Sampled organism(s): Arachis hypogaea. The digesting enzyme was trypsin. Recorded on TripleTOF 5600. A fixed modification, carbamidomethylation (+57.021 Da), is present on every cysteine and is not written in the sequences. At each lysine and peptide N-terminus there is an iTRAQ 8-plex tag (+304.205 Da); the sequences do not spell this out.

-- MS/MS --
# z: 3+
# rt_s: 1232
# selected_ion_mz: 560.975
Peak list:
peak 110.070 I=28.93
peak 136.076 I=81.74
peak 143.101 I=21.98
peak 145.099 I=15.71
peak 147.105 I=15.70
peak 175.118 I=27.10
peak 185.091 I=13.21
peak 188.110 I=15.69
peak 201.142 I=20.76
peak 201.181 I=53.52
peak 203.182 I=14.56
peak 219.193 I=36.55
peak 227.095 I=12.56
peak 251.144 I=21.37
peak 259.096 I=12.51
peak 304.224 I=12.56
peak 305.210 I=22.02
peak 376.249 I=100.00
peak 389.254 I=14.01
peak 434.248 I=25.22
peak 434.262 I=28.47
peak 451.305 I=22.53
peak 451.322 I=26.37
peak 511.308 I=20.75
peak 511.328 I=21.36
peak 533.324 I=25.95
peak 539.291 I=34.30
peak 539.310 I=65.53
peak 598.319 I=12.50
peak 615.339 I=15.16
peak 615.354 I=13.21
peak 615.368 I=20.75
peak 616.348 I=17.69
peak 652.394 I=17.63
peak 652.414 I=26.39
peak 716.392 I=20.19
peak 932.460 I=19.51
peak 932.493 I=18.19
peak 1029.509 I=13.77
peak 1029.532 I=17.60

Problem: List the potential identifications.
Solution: AYLPSETPETLR - 99%

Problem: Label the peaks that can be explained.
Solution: imm Y 136.076 | y1 175.118 | int PS 185.091 | intact tag 305.210 | b1 376.249 | y3 389.254 | b2 539.310 | y5-NH3 598.319 | y5 615.339 | b3 652.394 | y6 716.392 | y8 932.460 | y9 1029.532

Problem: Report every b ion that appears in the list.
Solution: b1, b2 and b3.